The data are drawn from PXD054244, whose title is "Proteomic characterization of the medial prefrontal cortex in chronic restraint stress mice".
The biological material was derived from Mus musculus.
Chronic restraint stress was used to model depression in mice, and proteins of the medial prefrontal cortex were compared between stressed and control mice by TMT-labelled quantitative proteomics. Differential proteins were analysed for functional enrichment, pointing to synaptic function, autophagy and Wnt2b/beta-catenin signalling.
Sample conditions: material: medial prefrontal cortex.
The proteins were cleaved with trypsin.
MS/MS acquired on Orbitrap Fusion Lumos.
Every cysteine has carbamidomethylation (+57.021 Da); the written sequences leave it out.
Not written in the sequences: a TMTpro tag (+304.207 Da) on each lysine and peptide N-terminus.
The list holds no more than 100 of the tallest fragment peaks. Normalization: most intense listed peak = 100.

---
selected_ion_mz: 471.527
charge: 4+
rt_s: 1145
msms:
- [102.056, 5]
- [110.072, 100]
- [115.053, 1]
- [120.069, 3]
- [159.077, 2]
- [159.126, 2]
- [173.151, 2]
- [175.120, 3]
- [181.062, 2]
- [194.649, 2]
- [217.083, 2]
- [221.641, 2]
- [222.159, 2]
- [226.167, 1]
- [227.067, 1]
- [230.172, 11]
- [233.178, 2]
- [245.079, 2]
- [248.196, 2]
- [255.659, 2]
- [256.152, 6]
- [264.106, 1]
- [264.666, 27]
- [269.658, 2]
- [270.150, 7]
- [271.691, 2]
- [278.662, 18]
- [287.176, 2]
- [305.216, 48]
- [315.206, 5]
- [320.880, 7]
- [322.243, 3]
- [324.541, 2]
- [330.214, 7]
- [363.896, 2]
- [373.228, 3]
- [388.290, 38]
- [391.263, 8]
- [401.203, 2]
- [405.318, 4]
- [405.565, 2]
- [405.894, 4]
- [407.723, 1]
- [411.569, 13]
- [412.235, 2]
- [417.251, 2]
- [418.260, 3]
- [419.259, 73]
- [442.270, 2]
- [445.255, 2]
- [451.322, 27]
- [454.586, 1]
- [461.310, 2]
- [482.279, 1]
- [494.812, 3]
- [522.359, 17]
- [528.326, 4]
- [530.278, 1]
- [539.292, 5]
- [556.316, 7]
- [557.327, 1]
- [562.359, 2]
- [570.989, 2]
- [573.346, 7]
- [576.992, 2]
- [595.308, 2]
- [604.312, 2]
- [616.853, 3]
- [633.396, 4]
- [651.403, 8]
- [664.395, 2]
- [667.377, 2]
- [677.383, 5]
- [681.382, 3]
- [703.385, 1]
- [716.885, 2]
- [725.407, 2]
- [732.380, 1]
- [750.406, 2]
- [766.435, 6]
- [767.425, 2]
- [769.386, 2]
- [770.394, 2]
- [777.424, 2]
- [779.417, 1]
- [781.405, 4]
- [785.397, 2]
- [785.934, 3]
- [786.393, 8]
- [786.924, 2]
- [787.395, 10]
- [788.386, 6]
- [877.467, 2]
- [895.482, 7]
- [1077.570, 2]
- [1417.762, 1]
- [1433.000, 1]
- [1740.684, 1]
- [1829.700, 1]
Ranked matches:
- NHKEDEAK, very strong
Modified residues: only the fixed ones
Calculated mass: 1882.0730 Da
Matched intensity: 63%
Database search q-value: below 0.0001
From protein: AP-3 complex subunit delta-1 (Ap3d1, O54774)
Species: Mus musculus
Measured neutral mass: 1882.079 Da
Residues the ladder does not order: none
Peak labels: 102.06 is Imm-E, 110.07 is Imm-H, 217.08 is int ED-CO, 226.17 is y1²⁺, 227.07 is int ED-H2O, 245.08 is int ED, 269.66 is b2-H2O²⁺, 270.15 is b2-NH3²⁺, 278.66 is b2²⁺, 305.22 is cleaved tag, 330.21 is b3³⁺, 373.23 is b4³⁺, 391.26 is a1, 411.57 is b5³⁺, 419.26 is b1, 451.32 is y1, 454.59 is b6³⁺, 494.81 is b3²⁺, 522.36 is y2, 528.33 is a2, 539.29 is b2-NH3, 556.32 is b2, 562.36 is int KE, 616.85 is b5²⁺, 633.40 is y3-H2O, 651.40 is y3, 664.40 is y6²⁺, 677.38 is int KED, 681.38 is b6²⁺, 716.89 is b7²⁺, 766.44 is y4, 877.47 is y5-H2O, 895.48 is y5